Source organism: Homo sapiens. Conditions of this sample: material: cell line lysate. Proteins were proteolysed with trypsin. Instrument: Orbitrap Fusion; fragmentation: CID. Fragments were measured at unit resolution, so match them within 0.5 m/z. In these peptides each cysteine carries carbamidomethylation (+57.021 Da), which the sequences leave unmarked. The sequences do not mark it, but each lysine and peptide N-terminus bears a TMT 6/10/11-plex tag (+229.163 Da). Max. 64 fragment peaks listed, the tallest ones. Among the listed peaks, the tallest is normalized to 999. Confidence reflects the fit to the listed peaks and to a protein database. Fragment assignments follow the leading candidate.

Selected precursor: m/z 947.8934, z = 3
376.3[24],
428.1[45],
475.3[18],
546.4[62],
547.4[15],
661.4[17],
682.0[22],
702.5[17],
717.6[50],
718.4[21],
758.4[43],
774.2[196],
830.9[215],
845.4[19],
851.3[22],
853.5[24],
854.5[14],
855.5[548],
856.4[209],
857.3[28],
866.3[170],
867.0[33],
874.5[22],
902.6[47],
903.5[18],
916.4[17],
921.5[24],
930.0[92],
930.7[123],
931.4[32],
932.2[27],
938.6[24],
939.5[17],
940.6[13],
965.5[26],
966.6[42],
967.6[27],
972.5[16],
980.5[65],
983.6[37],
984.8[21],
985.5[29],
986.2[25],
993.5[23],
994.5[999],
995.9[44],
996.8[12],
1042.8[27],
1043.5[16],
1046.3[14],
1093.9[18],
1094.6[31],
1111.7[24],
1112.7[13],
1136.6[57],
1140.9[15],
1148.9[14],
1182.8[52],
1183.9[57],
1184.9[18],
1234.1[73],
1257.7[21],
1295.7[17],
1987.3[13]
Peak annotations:
376.3 y1+
475.3 y2+
546.4 y3+
661.4 y4+
758.4 y5+
855.5 y6+
983.6 y7+
1111.7 y8+
1182.8 y9+
1295.7 y10+
853.5 y14++
1257.7 y21++
702.5 b4+
902.6 b6+
1136.6 b8+
682.0 b10++
717.6 b11++
774.2 b12++
830.9 b13++
866.3 b14++
930.0 b15++
994.5 b16++
1042.8 b17++
965.5 y7-H2O+
966.6 y7-NH3+
1094.6 y8-NH3+
547.4 y3+ M+1
856.4 y6+ M+1
903.5 b6+ M+1
967.6 y7-NH3+ M+1
984.8 y7+ M+1
1112.7 y8+ M+1
Ranked matches:
  VLLFSLPHPEALLAQQPPDAVK: firm
Modified residues: only the fixed ones
Calculated mass: 2840.6570 Da
Error: +0.5 ppm
Intensity explained: 77%
Cleavages seen: 16 of 21
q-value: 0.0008
Protein: General transcription factor 3C polypeptide 2 (GTF3C2, Q8WUA4)
Residues: 508-529
Taxon: Homo sapiens
Stretches of unproven order: L2-F4, S5-L6, P7-H8, P9-E10